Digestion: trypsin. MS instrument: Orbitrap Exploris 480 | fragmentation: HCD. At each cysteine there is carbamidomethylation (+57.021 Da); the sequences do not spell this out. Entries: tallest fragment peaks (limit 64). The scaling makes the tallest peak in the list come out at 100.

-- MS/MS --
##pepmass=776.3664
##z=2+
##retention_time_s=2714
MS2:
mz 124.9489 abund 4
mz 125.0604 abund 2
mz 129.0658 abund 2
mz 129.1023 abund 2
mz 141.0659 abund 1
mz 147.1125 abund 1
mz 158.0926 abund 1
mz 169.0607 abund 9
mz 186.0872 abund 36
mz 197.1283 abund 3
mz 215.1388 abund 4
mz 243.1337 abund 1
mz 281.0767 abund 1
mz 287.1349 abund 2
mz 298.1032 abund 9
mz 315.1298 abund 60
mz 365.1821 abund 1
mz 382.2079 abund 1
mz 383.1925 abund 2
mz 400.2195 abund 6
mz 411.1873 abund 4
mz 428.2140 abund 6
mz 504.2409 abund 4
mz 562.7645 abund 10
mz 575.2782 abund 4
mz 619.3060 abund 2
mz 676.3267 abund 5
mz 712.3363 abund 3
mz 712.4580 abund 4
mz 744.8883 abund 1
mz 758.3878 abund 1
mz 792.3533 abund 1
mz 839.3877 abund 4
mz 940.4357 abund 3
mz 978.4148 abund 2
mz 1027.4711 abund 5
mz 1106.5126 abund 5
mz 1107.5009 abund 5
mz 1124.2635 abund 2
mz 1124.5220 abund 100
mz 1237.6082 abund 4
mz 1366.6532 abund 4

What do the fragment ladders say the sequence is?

The precursor ion (m/z 776.3664, charge 2+) has a neutral mass of 1550.718 Da.

y ions read from the C-terminal end; the starting point is water plus a proton (19.018):
y1 147.1125: +128.0947 = K
y(n) 504.2409: +357.1284 = residues left unassigned
y(n) 575.2782: +71.0373 = A
y(n) 676.3267: +101.0485 = T
y(n) 839.3877: +163.0610 = Y
y(n) 940.4357: +101.0480 = T
y(n) 1027.4711: +87.0354 = S
y(n) 1124.5220: +97.0509 = P
y(n) 1237.6082: +113.0862 = L/I
y(n) 1366.6532: +129.0450 = E
Delta mass, final y ion to intact peptide (MH+): 185.07 = a gap, perhaps A + N, or G + Q

Series: b; read from: N-terminus; start: a proton (1.007):
b2 186.0872: +185.0799 = a gap, perhaps A + N, or G + Q
b3 315.1298: +129.0426 = E
b4 428.2140: +113.0842 = L/I

That gives (185.0799 Da)ELPSTYTA(357.1284 Da)K; these steps do not settle the rest. L = Leu or Ile.

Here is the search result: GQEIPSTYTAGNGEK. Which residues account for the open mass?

- GQ: calculated 185.080, observed 185.0799
- GNGE: calculated 357.128, observed 357.1284
Whole peptide: calculated 1550.721 Da, measured 1550.718.

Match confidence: high
Peak labels: 1124.5220 = y11, 315.1298 = b3, 186.0872 = b2, 562.7645 = y11 2+, 298.1032 = b3-NH3, 169.0607 = b2-NH3, 428.2140 = b4, 400.2195 = a4, 1107.5009 = y11-NH3, 1027.4711 = y10, 1106.5126 = y11-H2O, 676.3267 = y7, 839.3877 = y8, 1237.6082 = y12, 1366.6532 = y13, 504.2409 = y5, 215.1388 = int EI-CO, 575.2782 = y6, 411.1873 = b4-NH3, 940.4357 = y9, 129.0658 = int AG, 619.3060 = y12 2+, 129.1023 = y1-H2O, 287.1349 = a3, 147.1125 = y1, 243.1337 = int EI, 158.0926 = a2